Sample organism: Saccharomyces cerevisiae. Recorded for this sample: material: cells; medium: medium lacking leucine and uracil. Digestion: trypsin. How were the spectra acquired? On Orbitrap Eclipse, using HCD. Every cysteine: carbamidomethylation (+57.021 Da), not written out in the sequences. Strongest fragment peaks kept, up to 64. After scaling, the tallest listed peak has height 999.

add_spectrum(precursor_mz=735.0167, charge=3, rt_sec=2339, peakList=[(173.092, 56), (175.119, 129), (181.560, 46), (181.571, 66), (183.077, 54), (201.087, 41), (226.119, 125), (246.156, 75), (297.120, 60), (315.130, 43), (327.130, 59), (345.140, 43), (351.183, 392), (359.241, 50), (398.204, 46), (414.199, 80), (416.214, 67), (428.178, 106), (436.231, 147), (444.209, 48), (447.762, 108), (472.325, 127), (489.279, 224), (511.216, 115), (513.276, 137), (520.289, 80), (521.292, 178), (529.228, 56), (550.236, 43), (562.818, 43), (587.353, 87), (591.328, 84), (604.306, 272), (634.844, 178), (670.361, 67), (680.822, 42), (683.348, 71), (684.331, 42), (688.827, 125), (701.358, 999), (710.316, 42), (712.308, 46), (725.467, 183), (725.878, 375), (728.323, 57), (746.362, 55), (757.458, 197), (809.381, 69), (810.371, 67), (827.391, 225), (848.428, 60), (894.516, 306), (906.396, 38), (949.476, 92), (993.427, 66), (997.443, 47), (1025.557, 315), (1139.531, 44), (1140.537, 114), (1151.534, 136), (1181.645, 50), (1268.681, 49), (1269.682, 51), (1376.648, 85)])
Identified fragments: 175.12 -> y1; 604.31 -> y5; 701.36 -> y6; 351.18 -> y6^2; 848.43 -> y7; 949.48 -> y8; 1151.53 -> y10; 1376.65 -> y12; 688.83 -> y12^2; 201.09 -> b2; 315.13 -> b3; 728.32 -> b7; 827.39 -> b8; 1139.53 -> b11; 683.35 -> y6-H2O; 684.33 -> y6-NH3; 416.21 -> y7-NH3^2; 183.08 -> b2-H2O; 297.12 -> b3-H2O; 710.32 -> b7-H2O; 809.38 -> b8-H2O; 810.37 -> b8-NH3; 173.09 -> a2; 226.12 -> internal PQ; 414.20 -> internal PSTQ; 428.18 -> internal PQSD
Best candidate: EANPSTQVPQSDTFPNGSK[Carbamyl]R
Confidence in the match: 90%
Modifications: carbamylation on K19
Chemical formula: C91H143N29O35
Mass error: -0.8 ppm
Explained intensity: 47%
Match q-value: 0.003
Protein match: External NADH-ubiquinone oxidoreductase 1, mitochondrial (NDE1, P40215)
Precursor neutral mass: 2202.028 Da